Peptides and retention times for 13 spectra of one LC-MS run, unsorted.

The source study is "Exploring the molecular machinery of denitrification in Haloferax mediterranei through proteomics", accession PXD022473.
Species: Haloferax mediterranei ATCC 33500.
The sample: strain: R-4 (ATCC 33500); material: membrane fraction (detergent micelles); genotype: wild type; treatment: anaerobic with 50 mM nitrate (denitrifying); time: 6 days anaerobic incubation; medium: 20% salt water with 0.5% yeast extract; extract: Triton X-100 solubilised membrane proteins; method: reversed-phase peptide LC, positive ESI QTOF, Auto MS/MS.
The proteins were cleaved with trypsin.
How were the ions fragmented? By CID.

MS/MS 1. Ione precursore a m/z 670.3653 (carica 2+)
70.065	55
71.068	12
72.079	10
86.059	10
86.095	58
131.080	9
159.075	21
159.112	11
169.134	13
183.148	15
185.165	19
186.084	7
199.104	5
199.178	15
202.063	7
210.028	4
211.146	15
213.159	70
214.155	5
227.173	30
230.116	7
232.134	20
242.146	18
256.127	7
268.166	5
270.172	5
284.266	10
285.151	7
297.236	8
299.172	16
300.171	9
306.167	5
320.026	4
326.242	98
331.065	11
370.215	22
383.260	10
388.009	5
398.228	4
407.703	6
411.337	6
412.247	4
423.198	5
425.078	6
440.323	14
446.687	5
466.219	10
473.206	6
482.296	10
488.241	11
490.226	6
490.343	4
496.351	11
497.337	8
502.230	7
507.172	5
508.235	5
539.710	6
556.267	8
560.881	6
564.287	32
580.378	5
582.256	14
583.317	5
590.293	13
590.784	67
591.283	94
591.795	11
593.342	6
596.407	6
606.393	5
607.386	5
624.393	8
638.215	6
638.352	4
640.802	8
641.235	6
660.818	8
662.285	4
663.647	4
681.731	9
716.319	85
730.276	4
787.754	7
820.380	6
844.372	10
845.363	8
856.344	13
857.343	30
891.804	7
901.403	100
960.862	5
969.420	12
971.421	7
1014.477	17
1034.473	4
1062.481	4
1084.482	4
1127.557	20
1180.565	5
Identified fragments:
y8: 901.403
b3: 326.242
y6: 716.319
b2: 213.159
imm. L/I: 86.095
imm. P: 70.065
y10(2+): 564.287
int(LI): 227.173
y10: 1127.557
a2: 185.165
y9: 1014.477
int(IGQ): 299.172
int(LI-CO): 199.178
imm. P M+1: 71.068
b5: 496.351
y7: 844.372
imm. V: 72.079
y4: 490.226
y4-NH3: 473.206
b6-H2O: 606.393
b6-NH3: 607.386
Interpretation: LVLIGQPEEEGR (0.99)
RT (min): 54.6

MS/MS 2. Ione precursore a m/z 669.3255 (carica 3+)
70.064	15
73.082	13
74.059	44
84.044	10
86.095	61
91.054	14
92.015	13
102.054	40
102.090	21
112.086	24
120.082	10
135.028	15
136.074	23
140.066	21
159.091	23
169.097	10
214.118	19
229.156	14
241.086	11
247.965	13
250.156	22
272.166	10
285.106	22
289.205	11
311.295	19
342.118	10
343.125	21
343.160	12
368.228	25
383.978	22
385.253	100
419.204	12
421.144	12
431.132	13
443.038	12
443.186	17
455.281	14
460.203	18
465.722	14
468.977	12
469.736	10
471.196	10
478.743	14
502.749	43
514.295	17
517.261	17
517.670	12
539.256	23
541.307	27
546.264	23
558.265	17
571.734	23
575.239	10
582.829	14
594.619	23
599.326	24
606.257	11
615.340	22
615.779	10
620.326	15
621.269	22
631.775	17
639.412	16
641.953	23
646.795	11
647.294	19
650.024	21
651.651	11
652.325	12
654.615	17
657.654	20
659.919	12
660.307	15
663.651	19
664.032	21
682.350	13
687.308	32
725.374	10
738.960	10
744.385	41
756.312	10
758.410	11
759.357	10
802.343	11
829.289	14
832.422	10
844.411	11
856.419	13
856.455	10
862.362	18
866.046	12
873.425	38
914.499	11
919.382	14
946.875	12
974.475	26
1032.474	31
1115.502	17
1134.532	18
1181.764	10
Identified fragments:
y3: 385.253
imm. L/I: 86.095
imm. T: 74.059
y6: 744.385
imm. E: 102.054
y7: 873.425
b12-H2O(2+): 687.308
b9: 1032.474
y8: 974.475
y3-NH3: 368.228
imm. R-NH3: 112.086
imm. Y: 136.074
y5: 615.340
b7: 862.362
b8(2+): 460.203
b10-H2O(2+): 558.265
y4: 514.295
b10-H2O: 1115.502
b11(2+): 631.775
imm. P: 70.064
b8: 919.382
b14-H2O(2+): 802.343
b4: 471.196
imm. E-H2O: 84.044
imm. F: 120.082
Interpretation: GFEHLYDGLTEETEPLR (0.99)
RT (min): 74.7

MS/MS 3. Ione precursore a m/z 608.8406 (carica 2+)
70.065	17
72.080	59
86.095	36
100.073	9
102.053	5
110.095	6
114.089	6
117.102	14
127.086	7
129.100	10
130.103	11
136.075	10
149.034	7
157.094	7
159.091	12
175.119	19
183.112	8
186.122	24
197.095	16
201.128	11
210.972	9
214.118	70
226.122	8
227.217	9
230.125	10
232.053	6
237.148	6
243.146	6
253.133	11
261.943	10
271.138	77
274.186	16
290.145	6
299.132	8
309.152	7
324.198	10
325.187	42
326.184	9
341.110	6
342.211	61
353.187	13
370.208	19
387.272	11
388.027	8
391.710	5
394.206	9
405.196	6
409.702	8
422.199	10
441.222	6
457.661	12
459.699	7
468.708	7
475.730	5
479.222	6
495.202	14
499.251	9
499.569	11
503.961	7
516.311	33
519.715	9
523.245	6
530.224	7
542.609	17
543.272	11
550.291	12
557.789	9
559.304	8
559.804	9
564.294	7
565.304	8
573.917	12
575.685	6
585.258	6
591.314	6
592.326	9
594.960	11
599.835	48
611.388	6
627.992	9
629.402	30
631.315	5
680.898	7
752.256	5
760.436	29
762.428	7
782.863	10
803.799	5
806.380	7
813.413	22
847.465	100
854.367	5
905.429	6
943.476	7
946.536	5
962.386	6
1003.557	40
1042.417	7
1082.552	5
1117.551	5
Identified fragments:
y7: 847.465
b3: 271.138
b2: 214.118
a4: 342.211
imm. V: 72.080
prec-H2O(2+): 599.835
y9: 1003.557
imm. L/I: 86.095
y4: 516.311
y5: 629.402
y6: 760.436
a2: 186.122
y1: 175.119
b4: 370.208
y2: 274.186
b2-NH3: 197.095
b4-NH3: 353.187
y10-H2O(2+): 550.291
y3: 387.272
b3-H2O: 253.133
y10(2+) M+1: 559.804
y10(2+): 559.304
b9: 943.476
a3: 243.146
y5-H2O: 611.388
imm. E: 102.053
y8: 946.536
Interpretation: VNGVSMIELVR (0.99)
RT (min): 73.6

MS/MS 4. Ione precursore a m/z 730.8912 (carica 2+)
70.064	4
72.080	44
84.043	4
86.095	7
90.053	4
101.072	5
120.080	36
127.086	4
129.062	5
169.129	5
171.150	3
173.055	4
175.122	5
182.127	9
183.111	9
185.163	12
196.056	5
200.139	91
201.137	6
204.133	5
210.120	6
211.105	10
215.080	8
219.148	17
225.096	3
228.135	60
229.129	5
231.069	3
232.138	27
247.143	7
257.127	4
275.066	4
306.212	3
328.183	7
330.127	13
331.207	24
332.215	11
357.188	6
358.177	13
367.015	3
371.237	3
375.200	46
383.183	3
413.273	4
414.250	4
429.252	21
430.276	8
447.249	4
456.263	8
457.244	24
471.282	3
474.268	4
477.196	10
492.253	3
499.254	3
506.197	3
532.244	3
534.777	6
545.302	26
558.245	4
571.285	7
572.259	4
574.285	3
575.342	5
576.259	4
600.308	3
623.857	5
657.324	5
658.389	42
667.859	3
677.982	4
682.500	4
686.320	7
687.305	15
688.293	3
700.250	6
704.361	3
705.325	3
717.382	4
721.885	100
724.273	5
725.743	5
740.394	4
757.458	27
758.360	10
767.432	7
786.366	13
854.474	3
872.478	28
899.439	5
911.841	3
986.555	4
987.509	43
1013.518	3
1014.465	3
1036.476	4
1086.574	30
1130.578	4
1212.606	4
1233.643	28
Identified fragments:
prec-H2O(2+): 721.885
a2: 200.139
b2: 228.135
b3: 375.200
imm. V: 72.080
y9: 987.509
y6: 658.389
imm. F: 120.080
y10: 1086.574
y8: 872.478
y11: 1233.643
y2: 232.138
y7: 757.458
y5: 545.302
b4-NH3: 457.244
y3: 331.207
int(VF-CO): 219.148
b6-NH3: 687.305
b3-NH3: 358.177
int(VDD): 330.127
b7-NH3: 786.366
int(FVDD): 477.196
b2-NH3: 211.105
y4: 430.276
b4-H2O: 456.263
b6-H2O: 686.320
imm. L/I: 86.095
b5-H2O: 571.285
int(VF): 247.143
b3-H2O: 357.188
b2-H2O: 210.120
a1: 101.072
y1: 175.122
b8-NH3: 899.439
b10: 1130.578
b11-NH3: 1212.606
imm. Q-NH3: 84.043
b4: 474.268
b9-NH3: 1014.465
y8-H2O: 854.474
Interpretation: QVFVDDVLDVVGR (0.99)
RT (min): 92.9

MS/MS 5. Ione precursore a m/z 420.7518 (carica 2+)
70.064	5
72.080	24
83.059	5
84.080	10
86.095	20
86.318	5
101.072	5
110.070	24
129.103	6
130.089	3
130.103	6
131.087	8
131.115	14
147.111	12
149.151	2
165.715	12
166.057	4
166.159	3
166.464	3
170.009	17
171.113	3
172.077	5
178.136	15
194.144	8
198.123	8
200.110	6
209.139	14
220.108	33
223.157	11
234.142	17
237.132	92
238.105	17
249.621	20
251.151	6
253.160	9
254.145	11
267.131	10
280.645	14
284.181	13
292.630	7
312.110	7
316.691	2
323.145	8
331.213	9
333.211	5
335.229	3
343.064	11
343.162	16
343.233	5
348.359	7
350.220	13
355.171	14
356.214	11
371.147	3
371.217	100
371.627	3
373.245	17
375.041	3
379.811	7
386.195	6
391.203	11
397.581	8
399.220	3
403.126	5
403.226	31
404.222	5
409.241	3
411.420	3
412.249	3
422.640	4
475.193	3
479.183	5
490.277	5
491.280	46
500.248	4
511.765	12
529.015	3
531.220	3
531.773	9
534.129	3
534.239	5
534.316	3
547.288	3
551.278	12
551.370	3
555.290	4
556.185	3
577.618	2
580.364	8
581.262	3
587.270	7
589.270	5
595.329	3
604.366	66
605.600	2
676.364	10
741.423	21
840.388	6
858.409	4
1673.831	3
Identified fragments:
y7(2+): 371.217
b2: 237.132
y6: 604.366
y5: 491.280
imm. H: 110.070
imm. V: 72.080
y7: 741.423
imm. L/I: 86.095
y2: 234.142
a2: 209.139
b3: 350.220
y1: 147.111
b7-H2O: 676.364
imm. K-NH3: 84.080
y1-H2O: 129.103
int(HI): 251.151
b5-H2O: 490.277
y3: 333.211
int(IG): 171.113
y1-NH3: 130.089
Interpretation: VHIGTVSK (0.99)
RT (min): 17.2

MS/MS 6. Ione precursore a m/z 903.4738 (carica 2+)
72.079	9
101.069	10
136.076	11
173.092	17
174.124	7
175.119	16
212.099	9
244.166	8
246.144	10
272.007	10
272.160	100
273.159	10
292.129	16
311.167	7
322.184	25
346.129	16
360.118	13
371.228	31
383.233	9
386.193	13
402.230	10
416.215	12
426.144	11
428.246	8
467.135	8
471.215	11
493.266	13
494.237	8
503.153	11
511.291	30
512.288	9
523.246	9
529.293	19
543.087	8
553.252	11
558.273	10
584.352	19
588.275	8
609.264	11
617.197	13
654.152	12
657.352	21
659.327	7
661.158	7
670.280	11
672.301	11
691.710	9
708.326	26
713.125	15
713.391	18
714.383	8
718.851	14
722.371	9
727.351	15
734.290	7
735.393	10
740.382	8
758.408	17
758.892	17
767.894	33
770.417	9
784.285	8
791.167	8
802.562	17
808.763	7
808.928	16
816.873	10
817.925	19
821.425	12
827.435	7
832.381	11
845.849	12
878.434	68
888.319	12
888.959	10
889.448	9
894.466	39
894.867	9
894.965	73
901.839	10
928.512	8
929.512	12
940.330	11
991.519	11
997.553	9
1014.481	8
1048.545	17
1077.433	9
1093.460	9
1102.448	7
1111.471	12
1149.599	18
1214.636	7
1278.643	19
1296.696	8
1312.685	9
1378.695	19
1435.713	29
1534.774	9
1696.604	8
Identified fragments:
b3: 272.160
prec-NH3(2+): 894.965
y8: 878.434
prec-H2O(2+): 894.466
y15(2+): 767.894
b4: 371.228
b6-H2O: 511.291
y14: 1435.713
y6: 708.326
y2: 322.184
b7: 657.352
b6: 529.293
y13: 1378.695
y11: 1149.599
b8: 758.408
y15-H2O(2+): 758.892
b2: 173.092
y10: 1048.545
y16-NH3(2+): 808.928
y1: 175.119
y7: 821.425
y9: 991.519
y5: 609.264
imm. Q: 101.069
b14: 1312.685
imm. V: 72.079
y15: 1534.774
b5: 428.246
y4: 494.237
a3: 244.166
b8-H2O: 740.382
b10: 928.512
Interpretation: TAVVGTQTGIGLVDGDFR (0.99)
RT (min): 75.3

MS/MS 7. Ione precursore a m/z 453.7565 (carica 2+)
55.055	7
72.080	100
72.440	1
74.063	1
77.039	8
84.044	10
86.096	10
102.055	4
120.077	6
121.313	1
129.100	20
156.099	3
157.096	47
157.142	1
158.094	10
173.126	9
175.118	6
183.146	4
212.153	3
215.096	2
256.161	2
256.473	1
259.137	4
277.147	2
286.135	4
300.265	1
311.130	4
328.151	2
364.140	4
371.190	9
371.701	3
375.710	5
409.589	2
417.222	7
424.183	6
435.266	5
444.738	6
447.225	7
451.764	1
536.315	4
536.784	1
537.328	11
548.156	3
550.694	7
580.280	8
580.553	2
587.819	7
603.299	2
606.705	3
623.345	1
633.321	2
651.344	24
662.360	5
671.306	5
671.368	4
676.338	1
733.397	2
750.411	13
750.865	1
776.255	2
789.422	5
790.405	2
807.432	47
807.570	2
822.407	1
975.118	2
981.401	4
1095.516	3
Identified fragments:
imm. V: 72.080
y7: 807.432
b2: 157.096
y5: 651.344
a2: 129.100
y6: 750.411
y1-NH3: 158.094
imm. L/I: 86.096
b4: 371.190
y1: 175.118
y7-H2O: 789.422
y6(2+): 375.710
y3: 435.266
y4: 536.315
y7-NH3: 790.405
b3: 256.161
Interpretation: VGVDTFIR (0.99)
RT (min): 56.6

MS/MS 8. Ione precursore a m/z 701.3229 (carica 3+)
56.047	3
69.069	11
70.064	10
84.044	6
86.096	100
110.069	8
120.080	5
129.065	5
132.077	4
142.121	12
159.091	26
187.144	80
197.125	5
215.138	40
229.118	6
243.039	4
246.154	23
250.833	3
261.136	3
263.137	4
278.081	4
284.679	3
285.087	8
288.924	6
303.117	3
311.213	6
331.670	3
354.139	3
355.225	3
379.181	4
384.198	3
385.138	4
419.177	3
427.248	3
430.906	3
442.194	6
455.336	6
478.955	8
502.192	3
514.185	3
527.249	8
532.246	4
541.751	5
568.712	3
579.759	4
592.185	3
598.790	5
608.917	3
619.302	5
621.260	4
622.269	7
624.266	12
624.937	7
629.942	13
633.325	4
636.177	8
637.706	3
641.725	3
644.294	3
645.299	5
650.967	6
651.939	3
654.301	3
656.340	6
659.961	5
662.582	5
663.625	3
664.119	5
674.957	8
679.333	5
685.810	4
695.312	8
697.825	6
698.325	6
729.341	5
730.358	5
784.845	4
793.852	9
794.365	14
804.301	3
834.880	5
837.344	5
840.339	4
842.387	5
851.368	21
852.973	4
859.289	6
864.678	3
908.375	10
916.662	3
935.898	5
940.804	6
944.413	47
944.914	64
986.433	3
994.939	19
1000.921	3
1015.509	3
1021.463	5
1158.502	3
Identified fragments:
imm. L/I: 86.096
a2: 187.144
y16(2+) M+1: 944.914
y16(2+): 944.413
b2: 215.138
imm. W: 159.091
y2: 246.154
y15(2+): 851.368
y17(2+): 994.939
y16(3+): 629.942
y8: 908.375
y14(2+): 793.852
prec-H2O(3+): 695.312
imm. H: 110.069
imm. E-H2O: 84.044
b6-H2O: 698.325
int(LD): 229.118
b2-H2O: 197.125
y9: 1021.463
y7: 837.344
b5: 645.299
y13(2+): 729.341
y16-NH3(2+): 935.898
y10(2+): 579.759
y14-H2O(2+): 784.845
b9-H2O(2+): 532.246
y5: 621.260
y17(3+): 663.625
y7(2+): 419.177
y17-NH3(2+): 986.433
int(WDEA): 502.192
y10: 1158.502
Interpretation: ITWDEALDHIASEMEDAR (0.99)
RT (min): 105.0

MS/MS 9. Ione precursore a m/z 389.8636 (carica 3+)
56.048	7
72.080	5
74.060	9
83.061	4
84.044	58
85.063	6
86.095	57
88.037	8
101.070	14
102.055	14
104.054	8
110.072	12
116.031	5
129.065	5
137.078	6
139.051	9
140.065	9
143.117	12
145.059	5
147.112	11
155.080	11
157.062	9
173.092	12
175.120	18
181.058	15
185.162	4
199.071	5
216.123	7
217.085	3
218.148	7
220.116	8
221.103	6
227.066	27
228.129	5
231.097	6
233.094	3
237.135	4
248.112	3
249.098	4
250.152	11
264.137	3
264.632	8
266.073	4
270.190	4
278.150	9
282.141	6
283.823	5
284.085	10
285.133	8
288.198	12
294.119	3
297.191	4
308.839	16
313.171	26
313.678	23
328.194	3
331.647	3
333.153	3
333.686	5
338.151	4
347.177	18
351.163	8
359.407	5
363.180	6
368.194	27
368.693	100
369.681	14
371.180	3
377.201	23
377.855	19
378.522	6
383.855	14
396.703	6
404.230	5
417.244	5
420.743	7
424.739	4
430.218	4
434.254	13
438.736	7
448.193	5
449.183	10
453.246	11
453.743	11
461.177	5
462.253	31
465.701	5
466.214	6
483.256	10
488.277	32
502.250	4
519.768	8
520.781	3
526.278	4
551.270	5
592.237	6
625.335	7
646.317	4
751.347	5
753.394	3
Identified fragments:
y6-NH3(2+): 368.693
imm. E-H2O: 84.044
imm. L/I: 86.095
y4: 488.277
y8(2+): 462.253
y6-H2O(2+): 368.194
b2-H2O: 227.066
y5(2+): 313.171
y6(2+): 377.201
y1: 175.120
a1: 102.055
prec-H2O(3+): 383.855
imm. Q: 101.070
y2: 288.198
imm. H: 110.072
y8-NH3(2+): 453.743
y8-H2O(2+): 453.246
b3-H2O: 284.085
y9(2+): 519.768
imm. D: 88.037
y5: 625.335
y3: 417.244
b7: 751.347
y7-H2O(2+): 424.739
y2-H2O: 270.190
b6-H2O(2+): 331.647
a2: 217.085
y6: 753.394
Interpretation: EDGIQHAEIR (0.99)
RT (min): 23.0

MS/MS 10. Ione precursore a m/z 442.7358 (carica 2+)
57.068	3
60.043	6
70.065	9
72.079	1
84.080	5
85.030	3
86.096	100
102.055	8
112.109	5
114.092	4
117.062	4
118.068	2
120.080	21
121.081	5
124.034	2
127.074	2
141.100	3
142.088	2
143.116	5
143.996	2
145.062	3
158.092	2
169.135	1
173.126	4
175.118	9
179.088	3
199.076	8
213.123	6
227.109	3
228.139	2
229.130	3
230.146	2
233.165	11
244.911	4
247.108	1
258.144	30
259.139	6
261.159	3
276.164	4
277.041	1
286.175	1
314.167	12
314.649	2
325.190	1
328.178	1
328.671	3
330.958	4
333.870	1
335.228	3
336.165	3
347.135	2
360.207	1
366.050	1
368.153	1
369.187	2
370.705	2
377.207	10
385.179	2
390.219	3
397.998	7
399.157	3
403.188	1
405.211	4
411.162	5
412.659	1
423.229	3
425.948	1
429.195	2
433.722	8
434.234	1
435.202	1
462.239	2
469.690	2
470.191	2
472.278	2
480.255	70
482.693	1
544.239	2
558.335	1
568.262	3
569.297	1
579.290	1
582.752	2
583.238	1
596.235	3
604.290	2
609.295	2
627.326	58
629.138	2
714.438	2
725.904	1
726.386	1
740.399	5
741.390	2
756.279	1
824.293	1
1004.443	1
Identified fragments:
imm. L/I: 86.096
y4: 480.255
y5: 627.326
b3: 258.144
imm. F: 120.080
y5(2+): 314.167
int(LF-CO): 233.165
y1: 175.118
prec-H2O(2+): 433.722
y2-NH3: 259.139
imm. S: 60.043
y6: 740.399
y2: 276.164
b4: 405.211
y3: 423.229
b2: 145.062
y7-H2O(2+): 390.219
int(LF): 261.159
y6(2+): 370.705
y1-NH3: 158.092
b6: 609.295
a3: 230.146
b5: 462.239
Interpretation: SGLFGFTR (0.99)
RT (min): 64.8

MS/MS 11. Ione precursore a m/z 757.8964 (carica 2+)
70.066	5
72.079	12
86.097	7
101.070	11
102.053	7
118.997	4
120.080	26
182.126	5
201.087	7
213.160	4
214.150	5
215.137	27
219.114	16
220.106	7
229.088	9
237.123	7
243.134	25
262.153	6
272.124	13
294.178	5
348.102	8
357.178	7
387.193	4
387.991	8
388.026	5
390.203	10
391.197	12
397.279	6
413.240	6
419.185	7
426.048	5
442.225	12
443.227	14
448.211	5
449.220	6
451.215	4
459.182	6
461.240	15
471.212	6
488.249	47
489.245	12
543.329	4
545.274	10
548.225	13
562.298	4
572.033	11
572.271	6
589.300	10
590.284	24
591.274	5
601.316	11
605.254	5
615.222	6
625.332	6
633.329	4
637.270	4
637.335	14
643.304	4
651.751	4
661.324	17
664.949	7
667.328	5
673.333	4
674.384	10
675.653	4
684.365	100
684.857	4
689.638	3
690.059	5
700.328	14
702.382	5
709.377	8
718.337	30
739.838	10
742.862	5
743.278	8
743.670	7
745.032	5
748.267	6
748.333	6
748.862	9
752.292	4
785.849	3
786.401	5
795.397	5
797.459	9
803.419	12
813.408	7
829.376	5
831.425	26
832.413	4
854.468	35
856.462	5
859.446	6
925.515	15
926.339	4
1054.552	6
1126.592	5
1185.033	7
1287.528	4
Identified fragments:
y6: 684.365
y4: 488.249
y8: 854.468
b7: 718.337
a2: 215.137
imm. F: 120.080
b8: 831.425
b2: 243.134
b5: 590.284
b6: 661.324
int(FA): 219.114
b4: 461.240
y9: 925.515
b4-H2O: 443.227
b7-H2O: 700.328
int(AEA): 272.124
imm. V: 72.079
y3: 391.197
b3: 390.203
y7: 797.459
b8-H2O: 813.408
imm. L/I: 86.097
a1: 102.053
int(AE): 201.087
y4-NH3: 471.212
b5-H2O: 572.271
y2: 262.153
y10: 1054.552
y6-NH3: 667.328
imm. P: 70.066
y13-NH3(2+): 684.857
b6-H2O: 643.304
a6: 633.329
Interpretation: EIFAEAGIPVPESR (0.99)
RT (min): 71.3

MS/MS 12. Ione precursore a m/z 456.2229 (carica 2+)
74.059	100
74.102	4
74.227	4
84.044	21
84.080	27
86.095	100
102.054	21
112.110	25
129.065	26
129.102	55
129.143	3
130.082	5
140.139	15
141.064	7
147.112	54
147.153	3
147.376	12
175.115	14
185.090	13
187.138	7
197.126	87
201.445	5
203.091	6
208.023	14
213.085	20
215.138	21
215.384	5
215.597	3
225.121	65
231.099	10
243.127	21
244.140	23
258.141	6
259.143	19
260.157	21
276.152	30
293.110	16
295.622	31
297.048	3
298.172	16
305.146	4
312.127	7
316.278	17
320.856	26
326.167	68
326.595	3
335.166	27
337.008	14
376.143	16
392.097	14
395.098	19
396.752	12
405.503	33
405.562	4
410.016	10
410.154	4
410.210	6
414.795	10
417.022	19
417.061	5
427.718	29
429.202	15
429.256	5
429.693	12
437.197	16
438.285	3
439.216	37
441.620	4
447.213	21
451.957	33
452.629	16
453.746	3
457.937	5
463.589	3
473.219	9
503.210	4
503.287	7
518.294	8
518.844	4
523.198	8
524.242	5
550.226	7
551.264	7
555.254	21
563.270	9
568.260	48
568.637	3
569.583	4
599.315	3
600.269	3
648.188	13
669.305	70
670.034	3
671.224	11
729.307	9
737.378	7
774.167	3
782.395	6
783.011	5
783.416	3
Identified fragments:
imm. L/I: 86.095
imm. T: 74.059
y5: 669.305
b3-H2O: 326.167
b2-H2O: 225.121
y1-H2O: 129.102
y1: 147.112
y4: 568.260
y3: 439.216
y2: 276.152
imm. K-NH3: 84.080
a2: 215.138
imm. E-H2O: 84.044
a1: 102.054
prec-H2O(2+): 447.213
b4: 473.219
int(TEYE): 523.198
y2-H2O: 258.141
y6: 782.395
Interpretation: ELTEYEK (0.99)
RT (min): 19.8

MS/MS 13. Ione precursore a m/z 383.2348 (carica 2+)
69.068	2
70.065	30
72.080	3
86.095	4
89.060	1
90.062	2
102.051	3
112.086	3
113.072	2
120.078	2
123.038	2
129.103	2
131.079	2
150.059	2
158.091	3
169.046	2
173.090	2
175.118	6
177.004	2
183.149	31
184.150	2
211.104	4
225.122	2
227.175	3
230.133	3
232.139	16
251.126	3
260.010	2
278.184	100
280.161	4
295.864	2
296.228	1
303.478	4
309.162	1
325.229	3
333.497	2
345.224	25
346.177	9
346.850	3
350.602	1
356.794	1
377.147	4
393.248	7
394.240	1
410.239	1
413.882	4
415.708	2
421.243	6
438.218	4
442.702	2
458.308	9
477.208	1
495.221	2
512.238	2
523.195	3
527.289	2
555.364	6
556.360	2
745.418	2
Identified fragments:
y5(2+): 278.184
imm. P: 70.065
y3: 345.224
y2: 232.139
y4: 458.308
a4: 393.248
y5: 555.364
b4: 421.243
y1: 175.118
imm. L/I: 86.095
y1-NH3: 158.091
imm. V: 72.080
int(II): 227.175
imm. R-NH3: 112.086
Interpretation: (-17.03)-QVPIIGR (0.99)
RT (min): 62.1